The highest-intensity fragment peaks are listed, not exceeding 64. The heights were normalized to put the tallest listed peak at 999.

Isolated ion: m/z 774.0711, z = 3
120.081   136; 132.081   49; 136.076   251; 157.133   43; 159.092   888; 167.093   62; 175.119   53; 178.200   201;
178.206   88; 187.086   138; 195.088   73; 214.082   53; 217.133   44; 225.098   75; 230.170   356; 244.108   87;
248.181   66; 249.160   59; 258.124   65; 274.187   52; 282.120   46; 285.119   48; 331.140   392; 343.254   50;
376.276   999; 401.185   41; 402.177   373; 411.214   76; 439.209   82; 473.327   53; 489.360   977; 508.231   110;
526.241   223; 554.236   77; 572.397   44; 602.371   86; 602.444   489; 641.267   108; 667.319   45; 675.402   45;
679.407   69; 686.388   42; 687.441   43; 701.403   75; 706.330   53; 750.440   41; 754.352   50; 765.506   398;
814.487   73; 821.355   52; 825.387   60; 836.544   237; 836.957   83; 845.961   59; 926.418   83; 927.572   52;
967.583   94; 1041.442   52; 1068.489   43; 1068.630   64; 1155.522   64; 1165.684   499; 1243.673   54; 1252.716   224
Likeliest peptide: SGWAIDPFGHSPTMAYLLK(+229.16)
Estimated confidence: confident
Precursor error: -0.4 ppm; Share of listed intensity explained: 76%; From protein: Alpha-mannosidase 2 (Man2a1, P27046); Location: 283-301; Order not shown by the fragments: S1-W3, I5-D6, P7-H10
Ions assigned:
mz,ion
120.08,Imm-F
136.08,Imm-Y
159.09,Imm-W
167.09,GH-CO internal
195.09,GH internal
225.10,HS internal
230.17,cleaved tag
244.11,GW internal
258.12,WA internal
282.12,GHS internal
331.14,b3
376.28,y1
401.19,PTMA internal
402.18,b4
439.21,PFGH internal
489.36,y2
526.24,PFGHS internal
602.44,y3
686.39,y10-H2O^2
765.51,y4
836.54,y5
836.96,y13-H2O^2
845.96,y13^2
967.58,y6
1068.49,b10
1068.63,y7
1155.52,b11
1165.68,y8
1252.72,y9

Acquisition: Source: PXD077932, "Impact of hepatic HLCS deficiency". The sample under study is from Mus musculus. Experimental condition: run type: fraction series; material: liver; genotype: Hlcs floxed; time: 24 h fasted; tmt mix: eGFP-injected control and iCre-injected Hlcs liver knockout; fraction: 10. Proteolysis was carried out with trypsin. Fragmentation was carried out by HCD, with Orbitrap Fusion Lumos as the instrument.